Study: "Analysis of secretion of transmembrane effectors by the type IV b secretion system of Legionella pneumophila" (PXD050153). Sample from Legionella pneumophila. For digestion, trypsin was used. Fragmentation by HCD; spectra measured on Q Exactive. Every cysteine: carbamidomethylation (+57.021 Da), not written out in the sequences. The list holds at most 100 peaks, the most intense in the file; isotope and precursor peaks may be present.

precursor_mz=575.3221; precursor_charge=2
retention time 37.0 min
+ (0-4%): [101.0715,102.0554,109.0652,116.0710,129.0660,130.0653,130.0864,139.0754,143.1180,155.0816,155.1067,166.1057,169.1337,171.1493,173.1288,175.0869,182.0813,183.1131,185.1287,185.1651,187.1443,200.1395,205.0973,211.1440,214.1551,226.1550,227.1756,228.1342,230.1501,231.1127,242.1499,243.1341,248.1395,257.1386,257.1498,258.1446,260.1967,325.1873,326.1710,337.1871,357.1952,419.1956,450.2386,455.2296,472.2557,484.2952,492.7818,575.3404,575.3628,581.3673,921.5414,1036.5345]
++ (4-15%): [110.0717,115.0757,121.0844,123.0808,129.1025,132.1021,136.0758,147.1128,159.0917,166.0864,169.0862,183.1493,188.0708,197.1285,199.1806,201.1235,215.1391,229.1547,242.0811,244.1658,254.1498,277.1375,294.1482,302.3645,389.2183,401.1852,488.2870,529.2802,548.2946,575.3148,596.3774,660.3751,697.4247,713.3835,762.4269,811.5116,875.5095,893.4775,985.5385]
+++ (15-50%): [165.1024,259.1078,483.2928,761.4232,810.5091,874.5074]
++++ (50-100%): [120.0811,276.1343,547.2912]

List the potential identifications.
FQLTLPGVM(ox)K (99%)

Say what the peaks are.
* 101.0715 = imm(Q)
* 120.0811 = imm(F)
* 121.0844 = imm(F) iso1
* 129.1025 = y(1)-18
* 130.0864 = y(1)-17
* 147.1128 = y(1)
* 155.0816 = int. PG
* 183.1493 = int. LP-28
* 187.1443 = int. LT-28
* 197.1285 = int. LT-18
* 211.1440 = int. LP
* 214.1551 = int. QL-28
* 215.1391 = int. LT
* 230.1501 = y(2)-64
* 242.1499 = int. QL
* 248.1395 = a(2)
* 254.1498 = int. PGV
* 259.1078 = b(2)-17
* 276.1343 = b(2)
* 277.1375 = b(2) iso1
* 294.1482 = y(2)
* 389.2183 = b(3)
* 401.1852 = int. PGVM(ox)
* 450.2386 = y(4)
* 472.2557 = b(4)-18
* 483.2928 = y(5)-64
* 484.2952 = y(5)-64 iso1
* 492.7818 = y(9)-18(2+)
* 547.2912 = y(5)
* 548.2946 = y(5) iso1
* 596.3774 = y(6)-64
* 660.3751 = y(6)
* 697.4247 = y(7)-64
* 761.4232 = y(7)
* 762.4269 = y(7) iso1
* 810.5091 = y(8)-64
* 811.5116 = y(8)-64 iso1
* 874.5074 = y(8)
* 875.5095 = y(8) iso1
* 985.5385 = y(9)-17

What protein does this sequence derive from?
Zinc metalloproteinase (P21347), residues 42 to 51 (not unique: other genes encoding it, 4).

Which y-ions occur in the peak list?
y1, y2, y4, y5, y6, y7 and y8.

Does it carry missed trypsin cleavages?
Missed sites: 0.

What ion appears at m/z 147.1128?
That's y(1) at m/z 147.1128, in other words the last residue (K), charge 1+.